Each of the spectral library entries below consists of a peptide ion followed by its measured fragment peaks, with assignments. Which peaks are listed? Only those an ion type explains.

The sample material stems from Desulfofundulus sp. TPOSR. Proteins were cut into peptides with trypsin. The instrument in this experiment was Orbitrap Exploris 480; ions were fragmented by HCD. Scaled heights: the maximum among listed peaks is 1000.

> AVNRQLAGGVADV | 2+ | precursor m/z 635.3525
(118.09,182) [y1];
(143.12,264) [a2];
(171.11,140) [b2];
(233.11,309) [y2];
(304.15,158) [y3];
(434.25,217) [b9 2+];
(682.41,395) [b6];
(753.44,594) [b7];
(810.46,258) [b8];
(867.48,1000) [b9];
(938.56,377) [a10];
(966.56,491) [b10];
(1037.59,373) [b11];
(1099.59,144) [y11]
ID confidence: confident

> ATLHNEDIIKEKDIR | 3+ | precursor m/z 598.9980
(110.07,212) [imm(H)];
(145.10,65) [a2];
(173.09,78) [b2];
(175.12,150) [y1];
(251.15,42) [int LH];
(252.11,33) [int HN];
(268.17,41) [b3-H2O];
(288.20,1000) [y2];
(394.74,98) [y6 2+];
(403.23,43) [y3];
(423.24,63) [b4];
(451.28,46) [y7 2+];
(496.18,47) [int HNED];
(501.27,53) [int KEKD];
(503.94,224) [y12 3+];
(507.82,81) [y8 2+];
(531.33,112) [y4];
(537.28,30) [b5];
(541.64,116) [y13 3+];
(556.33,59) [y9-H2O 2+];
(575.32,86) [y14 3+];
(593.00,101) [p-H2O 3+];
(593.33,121) [p-NH3 3+];
(660.37,252) [y5];
(686.88,231) [y11 2+];
(745.39,119) [b13-H2O 2+];
(754.39,207) [b13 2+];
(755.41,344) [y12 2+];
(781.35,225) [b7];
(788.47,281) [y6];
(811.95,92) [y13 2+];
(866.44,42) [a8];
(876.43,31) [b8-H2O];
(894.44,204) [b8];
(901.55,78) [y7];
(1007.52,104) [b9]
ID confidence: confident

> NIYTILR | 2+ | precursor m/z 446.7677
(136.08,67) [imm(Y)];
(175.12,89) [y1];
(200.14,752) [a2];
(228.14,101) [b2];
(237.13,12) [int YT-CO];
(265.12,21) [int YT];
(271.18,33) [y2-NH3];
(288.20,36) [y2];
(360.19,27) [int IYT-H2O];
(378.21,12) [int IYT];
(384.26,15) [y3-NH3];
(391.20,12) [b3];
(401.29,54) [y3];
(502.34,269) [y4];
(647.39,55) [y5-H2O];
(665.40,1000) [y5];
(778.48,16) [y6]
ID confidence: confident

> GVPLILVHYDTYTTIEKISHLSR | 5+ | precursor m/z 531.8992
(102.06,80) [imm(E)];
(110.07,114) [imm(H)];
(129.10,1000) [a2];
(136.08,201) [imm(Y)];
(157.10,215) [b2];
(420.76,87) [y7 2+];
(476.27,128) [y8-H2O 2+];
(485.28,143) [y8 2+];
(494.28,97) [y4-H2O];
(500.68,120) [y21 5+];
(541.83,174) [y9 2+];
(592.34,138) [y10 2+];
(599.33,170) [y5];
(642.87,191) [y11 2+];
(655.33,93) [y16 3+];
(712.41,159) [y6];
(726.06,112) [y18 3+];
(763.75,142) [y19 3+];
(840.52,97) [y7];
(913.96,78) [y15 2+];
(969.56,104) [y8];
(982.51,88) [y16 2+]
ID confidence: confident